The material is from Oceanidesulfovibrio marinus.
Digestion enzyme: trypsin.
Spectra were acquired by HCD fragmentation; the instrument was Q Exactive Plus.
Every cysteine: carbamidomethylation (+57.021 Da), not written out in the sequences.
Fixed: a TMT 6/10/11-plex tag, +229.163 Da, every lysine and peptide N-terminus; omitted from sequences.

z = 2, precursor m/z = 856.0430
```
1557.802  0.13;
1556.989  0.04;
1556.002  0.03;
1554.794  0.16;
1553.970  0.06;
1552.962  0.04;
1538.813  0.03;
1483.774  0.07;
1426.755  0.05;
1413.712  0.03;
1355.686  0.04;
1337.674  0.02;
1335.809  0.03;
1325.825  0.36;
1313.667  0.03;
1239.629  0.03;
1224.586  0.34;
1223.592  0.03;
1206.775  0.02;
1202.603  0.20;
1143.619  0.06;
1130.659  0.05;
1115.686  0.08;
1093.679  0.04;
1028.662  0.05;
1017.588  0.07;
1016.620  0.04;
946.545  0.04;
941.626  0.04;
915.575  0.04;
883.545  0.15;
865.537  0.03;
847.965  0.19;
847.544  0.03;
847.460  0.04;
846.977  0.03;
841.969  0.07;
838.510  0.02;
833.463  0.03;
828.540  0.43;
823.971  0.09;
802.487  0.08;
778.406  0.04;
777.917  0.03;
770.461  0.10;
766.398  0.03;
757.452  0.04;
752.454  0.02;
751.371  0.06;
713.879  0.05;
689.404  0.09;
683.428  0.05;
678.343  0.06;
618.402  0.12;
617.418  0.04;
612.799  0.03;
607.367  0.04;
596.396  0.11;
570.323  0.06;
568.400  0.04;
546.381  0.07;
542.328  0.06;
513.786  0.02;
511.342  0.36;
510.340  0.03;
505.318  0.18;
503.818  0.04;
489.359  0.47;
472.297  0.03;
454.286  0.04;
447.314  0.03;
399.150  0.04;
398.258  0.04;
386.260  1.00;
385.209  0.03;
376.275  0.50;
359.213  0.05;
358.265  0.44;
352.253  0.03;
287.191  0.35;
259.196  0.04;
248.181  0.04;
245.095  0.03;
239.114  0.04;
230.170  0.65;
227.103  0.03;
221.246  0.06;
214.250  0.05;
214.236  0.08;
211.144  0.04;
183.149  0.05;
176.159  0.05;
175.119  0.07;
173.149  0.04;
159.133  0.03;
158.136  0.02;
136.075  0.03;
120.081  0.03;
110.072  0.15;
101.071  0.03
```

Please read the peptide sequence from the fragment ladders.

Given a precursor m/z of 856.0430 and a charge of 2+, the neutral mass equals 1710.071 Da.

For the y series, read from the C-terminus and start from water plus a proton (19.018):
y1 376.275: +357.257 = K(+229.16)
y2 505.318: +129.043 = E
y3 618.402: +113.084 = L/I
y5 828.540: +210.138 = tentatively L/I + P, order unknown
y6 941.626: +113.086 = L/I
y7 1028.662: +87.036 = S
y8 1115.686: +87.024 = S
y10 1325.825: +210.139 = tentatively L/I + P, order unknown
MH+ minus the last y ion: 385.25 = tentatively R, or G + V, after taking off the terminal +229.16, order unknown

Starting from a proton (1.007), the b series reads from the N-terminus:
b1 287.191: +286.184 = G with the terminal +229.16
b2 386.260: +99.069 = V
b4 596.396: +210.136 = tentatively L/I + P, order unknown
b5 683.428: +87.032 = S
b6 770.461: +87.033 = S
b7 883.545: +113.084 = L/I
b9 1093.679: +210.134 = tentatively L/I + P, order unknown
b10 1206.775: +113.096 = L/I
b11 1335.809: +129.034 = E
From the last b ion up to MH+ less water: 357.26 = K(+229.16)

The steps fix GV[210.136 Da]SSL[210.134 Da]LEK, where a mass stands for residues that they leave open. L = Leu or Ile.

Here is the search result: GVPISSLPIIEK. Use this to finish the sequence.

PI weighs 210.137, for the gap of 210.136.
PI weighs 210.137, for the gap of 210.134.
The peptide's calculated mass is 1710.070 Da.

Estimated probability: 99%
Explained peaks:
ion	m/z
int PI-CO	183.149
int PI	211.144
whole tag	230.170
a1	259.196
b1	287.191
a2	358.265
y1	376.275
int PISS	385.209
b2	386.260
y2	505.318
a4	568.400
b4	596.396
y3	618.402
b5	683.428
b6-H2O	752.454
b6	770.461
y5	828.540
b7-H2O	865.537
b7	883.545
y6	941.626
y7	1028.662
b9	1093.679
y8	1115.686
b10	1206.775
y10	1325.825
b11	1335.809